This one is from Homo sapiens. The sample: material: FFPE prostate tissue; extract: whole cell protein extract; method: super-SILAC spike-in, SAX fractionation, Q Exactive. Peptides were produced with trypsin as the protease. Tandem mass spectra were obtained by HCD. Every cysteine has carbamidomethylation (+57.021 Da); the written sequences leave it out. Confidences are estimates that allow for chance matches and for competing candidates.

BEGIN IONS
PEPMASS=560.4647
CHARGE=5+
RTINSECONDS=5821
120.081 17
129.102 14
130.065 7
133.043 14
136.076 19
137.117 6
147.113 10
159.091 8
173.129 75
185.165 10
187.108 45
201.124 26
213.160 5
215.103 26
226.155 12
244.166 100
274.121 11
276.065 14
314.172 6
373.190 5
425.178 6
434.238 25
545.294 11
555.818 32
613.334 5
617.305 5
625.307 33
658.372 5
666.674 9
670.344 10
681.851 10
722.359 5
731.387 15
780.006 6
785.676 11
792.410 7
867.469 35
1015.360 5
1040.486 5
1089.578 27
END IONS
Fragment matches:
147.113  y(1)
244.166  y(2)
555.818  y(10)²⁺
613.334  y(11)²⁺
670.344  y(12)²⁺
792.410  y(14)²⁺
617.305  y(16)³⁺
201.124  b(2)
129.102  y(1)-H2O
226.155  y(2)-H2O
173.129  a(2)
276.065  internal CD
425.178  internal ETGH
120.081  imm. F
133.043  imm. C(cam)
159.091  imm. W
Top candidate: TVCDWETGHEPFNDPALRGEKDPK, 0.90
Modified residues: only the fixed ones
Molecular formula: C121H180N34O41S
Precursor mass error: +3.8 ppm
Explained intensity: 51%
Backbone bonds with an ion: 8 of 23
Source protein: Cytoplasmic FMR1-interacting protein 1 (CYFIP1, Q7L576)
Residues: 517-540
Species: Homo sapiens
Precursor neutral mass: 2797.287 Da
Order not shown by the fragments: T1-V2, C3-G8, H9-E10, P11-F12, P15-D22